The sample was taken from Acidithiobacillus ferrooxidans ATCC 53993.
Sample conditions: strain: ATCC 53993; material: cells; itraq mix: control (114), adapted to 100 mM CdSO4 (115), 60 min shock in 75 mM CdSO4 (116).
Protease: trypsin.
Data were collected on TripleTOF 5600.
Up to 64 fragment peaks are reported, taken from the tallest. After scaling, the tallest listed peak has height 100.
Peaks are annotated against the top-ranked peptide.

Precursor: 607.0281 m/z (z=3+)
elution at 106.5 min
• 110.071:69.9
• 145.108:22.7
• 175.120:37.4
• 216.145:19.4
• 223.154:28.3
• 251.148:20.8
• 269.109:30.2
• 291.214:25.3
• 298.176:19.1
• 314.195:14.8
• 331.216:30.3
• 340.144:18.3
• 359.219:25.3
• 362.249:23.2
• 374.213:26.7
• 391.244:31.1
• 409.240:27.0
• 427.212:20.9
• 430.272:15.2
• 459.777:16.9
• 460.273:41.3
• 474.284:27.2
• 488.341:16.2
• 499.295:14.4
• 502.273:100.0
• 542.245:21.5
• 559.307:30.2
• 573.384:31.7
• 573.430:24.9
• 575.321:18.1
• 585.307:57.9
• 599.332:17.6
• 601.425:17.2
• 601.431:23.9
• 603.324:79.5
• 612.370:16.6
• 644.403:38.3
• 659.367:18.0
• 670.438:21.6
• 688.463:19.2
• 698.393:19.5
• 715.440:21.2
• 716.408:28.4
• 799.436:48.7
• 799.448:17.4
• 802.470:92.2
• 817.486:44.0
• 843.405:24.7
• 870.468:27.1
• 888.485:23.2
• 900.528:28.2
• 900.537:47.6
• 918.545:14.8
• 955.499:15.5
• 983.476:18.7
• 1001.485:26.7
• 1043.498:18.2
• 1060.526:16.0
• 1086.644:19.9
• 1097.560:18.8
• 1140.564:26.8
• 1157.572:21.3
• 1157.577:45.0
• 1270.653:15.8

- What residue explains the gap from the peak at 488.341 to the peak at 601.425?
  Gap: 113.084 | Match: leucine or isoleucine (L/I) | Residue mass: 113.084

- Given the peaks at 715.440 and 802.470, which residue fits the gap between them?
  The interval measures 87.030 and matches serine (S), residue mass 87.032.

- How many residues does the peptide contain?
  Number of residues: 15.

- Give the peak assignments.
  cleaved tag 145.108
y(1) 175.120
y(6)-NH3++ 314.195
b(6)++ 459.777
b(2) 488.341
a(3) 573.430
b(3) 601.425
y(6) 644.403
b(4)-H2O 670.438
b(4) 688.463
y(7) 715.440
y(8) 802.470
b(5) 817.486
b(6)-H2O 900.537
b(6) 918.545
b(8)-H2O 1086.644

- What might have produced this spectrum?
  [iTRAQ4plex]-K[iTRAQ4plex]ALSETVSAALTIAR
Match confidence: almost certain, 99%

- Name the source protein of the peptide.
  Metalloprotease PmbA (DN052_04650, A0A2W1KSM5), residues 84 to 98; number of other genes with the same peptide: 1.

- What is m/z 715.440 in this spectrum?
  That peak, m/z 715.440, is y(7): the last 7 residues (AALTIAR), charge 1+.

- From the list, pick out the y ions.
  y1, y6, y7 and y8.